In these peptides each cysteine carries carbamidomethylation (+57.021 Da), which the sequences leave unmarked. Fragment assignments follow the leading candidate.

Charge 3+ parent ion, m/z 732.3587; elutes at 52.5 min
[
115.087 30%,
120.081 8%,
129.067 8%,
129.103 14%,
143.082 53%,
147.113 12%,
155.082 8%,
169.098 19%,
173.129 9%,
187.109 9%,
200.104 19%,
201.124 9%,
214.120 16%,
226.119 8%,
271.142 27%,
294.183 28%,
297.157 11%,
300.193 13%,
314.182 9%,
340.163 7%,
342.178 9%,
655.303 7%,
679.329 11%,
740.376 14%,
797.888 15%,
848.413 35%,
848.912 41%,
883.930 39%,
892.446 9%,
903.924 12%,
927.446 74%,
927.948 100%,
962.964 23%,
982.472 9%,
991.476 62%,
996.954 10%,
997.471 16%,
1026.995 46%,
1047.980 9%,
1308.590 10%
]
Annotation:
147.113  y1 +K
294.183  y2 +F
740.376  y12^2
797.888  y13^2 +D
848.413  y14^2 +T
883.930  y15^2 +A
927.446  y16^2 +S
962.964  y17^2 +A
991.476  y18^2 +G
1026.995  y19^2 +A
143.082  b2 +AA
214.120  b3 +A
271.142  b4 +G
342.178  b5 +A
129.103  y1-H2O
982.472  y18-H2O^2
115.087  a2
314.182  a5
129.067  int AG
200.104  int AAG
120.081  immonium F
848.912  y14^2 13C
927.948  y16^2 13C
Proposed peptide: AAAGASATDEEARDELTEIFK, 0.99
Theoretical neutral mass: 2194.0390 Da; Mass error: +7.0 ppm; Explained intensity: 80%; Backbone bonds with an ion: 10 of 20; Stretches of unproven order: E10-I19

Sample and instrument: Sample origin: Homo sapiens. Fragmentation used: HCD.